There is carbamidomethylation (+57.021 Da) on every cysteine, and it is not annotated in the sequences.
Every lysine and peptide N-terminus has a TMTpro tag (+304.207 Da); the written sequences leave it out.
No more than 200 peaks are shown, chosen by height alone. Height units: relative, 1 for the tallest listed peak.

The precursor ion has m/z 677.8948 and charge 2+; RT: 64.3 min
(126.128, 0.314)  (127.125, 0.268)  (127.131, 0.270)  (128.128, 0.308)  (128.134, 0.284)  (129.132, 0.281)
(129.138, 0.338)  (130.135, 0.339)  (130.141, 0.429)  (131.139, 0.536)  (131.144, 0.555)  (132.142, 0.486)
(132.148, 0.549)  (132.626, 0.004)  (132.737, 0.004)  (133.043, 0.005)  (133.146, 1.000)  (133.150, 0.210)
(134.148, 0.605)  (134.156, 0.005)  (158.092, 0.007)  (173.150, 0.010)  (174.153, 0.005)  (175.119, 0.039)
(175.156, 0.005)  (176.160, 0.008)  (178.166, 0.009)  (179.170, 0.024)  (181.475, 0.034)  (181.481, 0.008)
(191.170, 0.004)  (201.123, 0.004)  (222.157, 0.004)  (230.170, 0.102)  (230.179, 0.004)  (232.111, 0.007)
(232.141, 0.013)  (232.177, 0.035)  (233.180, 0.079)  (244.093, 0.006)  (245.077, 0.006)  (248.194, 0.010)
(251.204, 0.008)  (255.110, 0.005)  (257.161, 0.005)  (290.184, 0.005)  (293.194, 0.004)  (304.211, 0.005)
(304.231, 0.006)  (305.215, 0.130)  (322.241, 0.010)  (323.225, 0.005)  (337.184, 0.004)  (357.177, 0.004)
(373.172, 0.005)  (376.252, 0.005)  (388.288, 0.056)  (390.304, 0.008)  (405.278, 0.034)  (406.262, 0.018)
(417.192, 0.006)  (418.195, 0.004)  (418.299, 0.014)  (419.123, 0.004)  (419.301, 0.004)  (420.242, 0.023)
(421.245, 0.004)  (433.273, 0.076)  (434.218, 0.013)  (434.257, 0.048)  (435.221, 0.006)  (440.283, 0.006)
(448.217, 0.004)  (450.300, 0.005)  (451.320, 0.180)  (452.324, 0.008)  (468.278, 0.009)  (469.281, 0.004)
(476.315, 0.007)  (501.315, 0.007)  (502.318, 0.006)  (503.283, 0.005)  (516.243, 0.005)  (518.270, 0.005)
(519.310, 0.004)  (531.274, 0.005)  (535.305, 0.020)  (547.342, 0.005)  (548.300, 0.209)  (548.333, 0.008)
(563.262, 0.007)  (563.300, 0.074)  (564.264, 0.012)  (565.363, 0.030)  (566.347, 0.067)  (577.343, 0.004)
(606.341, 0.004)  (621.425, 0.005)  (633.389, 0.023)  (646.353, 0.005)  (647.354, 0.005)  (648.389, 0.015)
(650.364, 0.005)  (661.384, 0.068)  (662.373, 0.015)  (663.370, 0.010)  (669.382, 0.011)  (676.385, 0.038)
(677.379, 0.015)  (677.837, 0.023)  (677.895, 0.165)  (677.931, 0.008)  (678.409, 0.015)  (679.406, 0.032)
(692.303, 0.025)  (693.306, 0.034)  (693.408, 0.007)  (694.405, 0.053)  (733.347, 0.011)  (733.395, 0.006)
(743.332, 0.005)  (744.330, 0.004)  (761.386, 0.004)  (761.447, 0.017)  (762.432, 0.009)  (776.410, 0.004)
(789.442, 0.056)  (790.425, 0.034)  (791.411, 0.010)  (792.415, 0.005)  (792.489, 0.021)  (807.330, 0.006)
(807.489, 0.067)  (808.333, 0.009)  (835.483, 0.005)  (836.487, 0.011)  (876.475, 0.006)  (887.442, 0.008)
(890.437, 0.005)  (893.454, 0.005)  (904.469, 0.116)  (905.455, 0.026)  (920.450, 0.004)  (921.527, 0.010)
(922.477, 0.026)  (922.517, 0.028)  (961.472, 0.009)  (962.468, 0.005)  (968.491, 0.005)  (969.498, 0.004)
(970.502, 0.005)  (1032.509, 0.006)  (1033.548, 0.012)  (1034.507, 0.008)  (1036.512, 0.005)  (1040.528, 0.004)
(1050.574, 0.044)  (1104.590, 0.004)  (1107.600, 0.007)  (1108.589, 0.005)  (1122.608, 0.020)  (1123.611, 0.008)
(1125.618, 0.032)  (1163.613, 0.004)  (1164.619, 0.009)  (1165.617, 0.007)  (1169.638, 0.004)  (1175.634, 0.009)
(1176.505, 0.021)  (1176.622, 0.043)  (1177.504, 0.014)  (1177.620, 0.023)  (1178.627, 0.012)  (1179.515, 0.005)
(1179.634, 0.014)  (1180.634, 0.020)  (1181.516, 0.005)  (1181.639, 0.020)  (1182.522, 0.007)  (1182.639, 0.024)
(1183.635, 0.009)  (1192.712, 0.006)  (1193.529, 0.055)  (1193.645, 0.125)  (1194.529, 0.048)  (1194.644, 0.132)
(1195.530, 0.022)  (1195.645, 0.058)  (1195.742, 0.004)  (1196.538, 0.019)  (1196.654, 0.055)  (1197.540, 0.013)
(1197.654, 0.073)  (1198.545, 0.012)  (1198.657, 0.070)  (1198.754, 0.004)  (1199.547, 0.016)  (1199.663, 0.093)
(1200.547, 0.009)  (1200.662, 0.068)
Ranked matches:
1. AGDLEGGK | 95%
Modified residues: only the fixed ones; Formula: C46[13C]14H101N11[15N]4O19; Error: +0.1 ppm; Explained intensity: 74%; Organism: Mus musculus; Precursor neutral mass: 1353.775 Da
Annotated peaks: 126.128 tag reporter | 127.125 tag reporter | 127.131 tag reporter | 128.128 tag reporter | 128.134 tag reporter | 129.132 tag reporter | 129.138 tag reporter | 130.135 tag reporter | 130.141 tag reporter | 131.139 tag reporter | 131.144 tag reporter | 132.142 tag reporter | 132.148 tag reporter | 133.146 tag reporter | 133.150 tag reporter | 134.148 tag reporter | 134.156 tag reporter | 244.093 int. EGG | 305.215 cleaved tag | 357.177 int. LEGG | 376.252 b1 | 405.278 a2 | 433.273 b2 | 451.320 y1 | 452.324 y1 isotope | 548.300 b3 | 548.333 y3-17 | 565.363 y3 | 633.389 a4 | 661.384 b4 | 669.382 prec-17^2+ | 677.895 prec^2+ | 694.405 y4 | 762.432 a5 | 790.425 b5 | 807.489 y5 | 876.475 a7 | 904.469 b7 | 922.517 y6

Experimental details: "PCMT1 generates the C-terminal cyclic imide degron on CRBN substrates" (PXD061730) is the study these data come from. The study's record names Homo sapiens and Mus musculus. Conditions of this sample: run type: fraction series; material: hippocampus; tmt channels: wild type and Crbn knockout mice (4 each); fraction: 14. Peptides were generated by digestion with trypsin. Fragment spectra were generated by HCD and measured on Orbitrap Eclipse.